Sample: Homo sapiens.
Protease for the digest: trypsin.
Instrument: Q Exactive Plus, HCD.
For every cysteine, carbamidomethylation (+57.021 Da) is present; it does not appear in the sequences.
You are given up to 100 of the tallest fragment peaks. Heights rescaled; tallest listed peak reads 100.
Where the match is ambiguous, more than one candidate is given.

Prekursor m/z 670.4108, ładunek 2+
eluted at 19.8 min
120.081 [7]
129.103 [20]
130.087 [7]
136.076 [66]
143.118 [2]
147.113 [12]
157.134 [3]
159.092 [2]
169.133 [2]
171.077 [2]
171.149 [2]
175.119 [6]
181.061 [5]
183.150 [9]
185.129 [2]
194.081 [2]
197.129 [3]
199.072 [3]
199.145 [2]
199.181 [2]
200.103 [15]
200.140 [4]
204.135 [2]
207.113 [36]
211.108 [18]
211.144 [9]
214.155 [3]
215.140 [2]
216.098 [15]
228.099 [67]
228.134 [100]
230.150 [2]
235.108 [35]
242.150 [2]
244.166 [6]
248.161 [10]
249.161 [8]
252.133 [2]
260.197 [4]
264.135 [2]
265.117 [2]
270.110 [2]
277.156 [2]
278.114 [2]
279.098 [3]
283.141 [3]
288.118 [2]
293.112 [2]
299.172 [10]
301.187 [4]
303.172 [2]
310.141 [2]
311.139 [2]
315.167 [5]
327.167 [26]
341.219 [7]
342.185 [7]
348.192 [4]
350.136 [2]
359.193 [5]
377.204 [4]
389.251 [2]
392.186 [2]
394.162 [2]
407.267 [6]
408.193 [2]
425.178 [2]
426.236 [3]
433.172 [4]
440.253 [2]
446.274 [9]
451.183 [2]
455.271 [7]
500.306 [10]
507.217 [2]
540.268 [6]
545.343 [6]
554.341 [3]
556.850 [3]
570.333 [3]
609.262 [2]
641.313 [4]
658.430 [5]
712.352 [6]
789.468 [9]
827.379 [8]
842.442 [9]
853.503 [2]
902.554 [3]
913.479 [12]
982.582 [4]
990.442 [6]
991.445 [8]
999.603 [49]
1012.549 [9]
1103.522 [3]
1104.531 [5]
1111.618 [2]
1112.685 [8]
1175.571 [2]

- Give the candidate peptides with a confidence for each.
  VQIPIMLVGNKK
Probability: 99%

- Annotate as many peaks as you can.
  129.103 y1-H2O+
130.087 y1-NH3+
147.113 y1+
200.140 a2+
211.108 b2-NH3+
228.134 b2+
341.219 b3+
342.185 internal-PIM
389.251 y3+
446.274 y4+
455.271 internal-IPIM
500.306 y9++
545.343 y5+
554.341 internal-PIMLV
556.850 y10++
658.430 y6+
789.468 y7+
902.554 y8+
982.582 y9-NH3+
999.603 y9+
1112.685 y10+
Another precursor seems to contribute: YALYDATYETK (2+), giving b2+ 235.108, y2+ 248.161, b3+ 348.192, y3+ 377.204, y4+ 540.268, y5+ 641.313, y6+ 712.352, y7+ 827.379, y8+ 990.442, y9+ 1103.522